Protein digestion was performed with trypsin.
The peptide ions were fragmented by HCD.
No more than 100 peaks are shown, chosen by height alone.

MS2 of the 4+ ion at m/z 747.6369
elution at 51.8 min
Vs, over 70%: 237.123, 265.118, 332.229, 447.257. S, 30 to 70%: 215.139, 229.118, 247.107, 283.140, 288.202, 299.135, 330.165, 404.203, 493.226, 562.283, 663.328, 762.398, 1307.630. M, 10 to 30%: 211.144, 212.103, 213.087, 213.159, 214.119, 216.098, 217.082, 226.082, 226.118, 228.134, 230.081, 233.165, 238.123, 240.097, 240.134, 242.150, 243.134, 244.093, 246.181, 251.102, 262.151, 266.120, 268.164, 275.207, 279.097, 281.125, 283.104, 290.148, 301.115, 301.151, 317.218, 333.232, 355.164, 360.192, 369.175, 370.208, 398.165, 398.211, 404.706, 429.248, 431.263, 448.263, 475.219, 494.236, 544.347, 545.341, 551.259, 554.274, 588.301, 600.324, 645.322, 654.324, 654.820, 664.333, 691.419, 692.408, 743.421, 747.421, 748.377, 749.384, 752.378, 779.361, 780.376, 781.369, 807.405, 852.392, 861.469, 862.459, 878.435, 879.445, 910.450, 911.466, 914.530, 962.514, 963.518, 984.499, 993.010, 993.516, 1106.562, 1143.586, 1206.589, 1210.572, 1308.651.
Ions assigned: 275.207 y2+ | 332.229 y3+ | 447.257 y4+ | 562.283 y5+ | 663.328 y6+ | 762.398 y7+ | 861.469 y8+ | 962.514 y9+ | 993.010 y18++ | 265.118 b2+ | 493.226 b4+ | 429.248 y4-H2O+ | 645.322 y6-H2O+ | 862.459 y16-H2O++ | 984.499 y18-NH3++ | 247.107 b2-H2O+ | 360.192 b3-H2O+ | 475.219 b4-H2O+ | 588.301 b5-H2O+ | 749.384 b13-H2O++ | 237.123 a2+ | 281.125 internal PSN-H2O | 283.140 internal PGQ | 299.135 internal PSN | 301.115 internal GQD | 301.151 internal SNV | 330.165 internal TID | 398.165 internal PGQD | 238.123 a2+ 13C | 266.120 b2+ 13C | 333.232 y3+ 13C | 448.263 y4+ 13C | 664.333 y6+ 13C | 963.518 y9+ 13C | 993.516 y18++ 13C
Peptide: YTIDLPSNVNEIRPGQDITVVTDN(+0.98)GKK
Probability: 90%
PTMs: deamidation on N24 | Formula: C129H211N35O46 | Theoretical neutral mass: 2986.5247 Da | Precursor error: -2.1 ppm | Share of listed intensity explained: 47% | Bond coverage: 11 of 26 | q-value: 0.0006 | Measured neutral mass: 2986.518 Da | Order taken from the database: Y1-T2, I3-D4, L5-V9, N10-I18